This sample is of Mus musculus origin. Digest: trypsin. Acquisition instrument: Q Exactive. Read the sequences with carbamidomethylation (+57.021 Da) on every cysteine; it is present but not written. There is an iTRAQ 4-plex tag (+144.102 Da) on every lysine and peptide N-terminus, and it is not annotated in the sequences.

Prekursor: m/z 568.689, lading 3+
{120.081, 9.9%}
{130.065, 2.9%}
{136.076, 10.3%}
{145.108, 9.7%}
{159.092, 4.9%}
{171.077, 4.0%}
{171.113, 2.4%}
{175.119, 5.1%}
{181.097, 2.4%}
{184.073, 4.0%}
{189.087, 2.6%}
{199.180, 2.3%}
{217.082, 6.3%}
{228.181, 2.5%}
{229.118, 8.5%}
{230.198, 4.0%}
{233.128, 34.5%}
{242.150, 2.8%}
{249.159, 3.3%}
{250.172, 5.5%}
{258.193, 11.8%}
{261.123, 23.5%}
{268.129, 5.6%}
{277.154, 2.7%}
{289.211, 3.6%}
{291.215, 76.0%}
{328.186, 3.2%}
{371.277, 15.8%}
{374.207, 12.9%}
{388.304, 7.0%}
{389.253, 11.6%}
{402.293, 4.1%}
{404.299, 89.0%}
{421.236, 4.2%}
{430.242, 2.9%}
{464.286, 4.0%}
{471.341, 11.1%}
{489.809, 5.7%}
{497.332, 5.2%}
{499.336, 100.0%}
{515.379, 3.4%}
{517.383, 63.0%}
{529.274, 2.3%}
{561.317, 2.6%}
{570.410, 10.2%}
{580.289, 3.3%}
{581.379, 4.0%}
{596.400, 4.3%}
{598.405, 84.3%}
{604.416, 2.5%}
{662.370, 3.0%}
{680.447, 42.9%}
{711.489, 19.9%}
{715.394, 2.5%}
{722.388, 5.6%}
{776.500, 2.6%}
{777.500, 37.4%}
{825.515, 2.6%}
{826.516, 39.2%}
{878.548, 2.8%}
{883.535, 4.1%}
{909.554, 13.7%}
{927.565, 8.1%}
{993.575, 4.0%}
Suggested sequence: LLQVLDTPYLLK
Probability: 0.99
PTMs: only the fixed ones; Calculated monoisotopic mass: 1703.0477 Da; Explained intensity: 86%; Bonds covered: 11 of 11; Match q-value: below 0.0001; Source protein: Prominin-1 (Prom1, O54990); Protein positions: 525-536; Organism: Mus musculus; Stretches of unproven order: none
Peak labels:
ion	m/z
b3	499.336
y2	404.299
b4	598.405
y1	291.215
y3	517.383
y4	680.447
b6	826.516
y5	777.500
internal-PY-CO	233.128
internal-PY	261.123
b5	711.489
b2	371.277
b7-H2O	909.554
internal-PYL	374.207
b1	258.193
y5^2+	389.253
a3	471.341
Imm-Y	136.076
a4	570.410
intact tag	145.108
internal-LD	229.118
b7	927.565
internal-DT	217.082
y7	993.575
a1	230.198
b4-NH3	581.379
internal-YL-CO	249.159
internal-VLD	328.186
y6	878.548
internal-LQ	242.150
internal-YL	277.154
internal-DT-CO	189.087